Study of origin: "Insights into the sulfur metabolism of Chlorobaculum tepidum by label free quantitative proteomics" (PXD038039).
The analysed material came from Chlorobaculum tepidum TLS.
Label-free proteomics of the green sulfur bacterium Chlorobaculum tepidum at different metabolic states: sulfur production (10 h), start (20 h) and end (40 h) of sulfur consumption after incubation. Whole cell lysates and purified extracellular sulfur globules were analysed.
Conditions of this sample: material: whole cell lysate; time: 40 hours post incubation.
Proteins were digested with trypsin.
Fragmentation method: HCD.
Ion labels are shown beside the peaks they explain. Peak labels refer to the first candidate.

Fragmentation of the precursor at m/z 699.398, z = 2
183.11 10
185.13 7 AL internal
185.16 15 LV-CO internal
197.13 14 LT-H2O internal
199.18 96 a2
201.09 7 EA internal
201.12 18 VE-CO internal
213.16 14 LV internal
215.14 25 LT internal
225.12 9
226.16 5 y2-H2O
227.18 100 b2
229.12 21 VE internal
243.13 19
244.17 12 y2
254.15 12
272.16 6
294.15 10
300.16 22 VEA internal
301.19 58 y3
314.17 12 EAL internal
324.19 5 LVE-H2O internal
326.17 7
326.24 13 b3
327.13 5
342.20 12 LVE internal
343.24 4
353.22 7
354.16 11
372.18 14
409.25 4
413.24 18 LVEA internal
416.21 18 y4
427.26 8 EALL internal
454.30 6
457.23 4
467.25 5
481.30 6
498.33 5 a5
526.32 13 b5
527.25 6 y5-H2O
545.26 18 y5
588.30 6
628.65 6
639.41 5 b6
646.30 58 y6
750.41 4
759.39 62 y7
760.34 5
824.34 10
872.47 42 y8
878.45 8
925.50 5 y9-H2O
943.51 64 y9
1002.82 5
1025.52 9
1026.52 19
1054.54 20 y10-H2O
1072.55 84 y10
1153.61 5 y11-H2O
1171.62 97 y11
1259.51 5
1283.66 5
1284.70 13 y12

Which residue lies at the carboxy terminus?
K (lysine).

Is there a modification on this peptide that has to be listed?
No, there is none to report.

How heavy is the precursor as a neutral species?
1396.781 Da, found by subtracting 1.00728 from the m/z and multiplying the difference by 2.

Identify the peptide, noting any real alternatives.
ILVEALLTEDGPK
Probability correct: 99%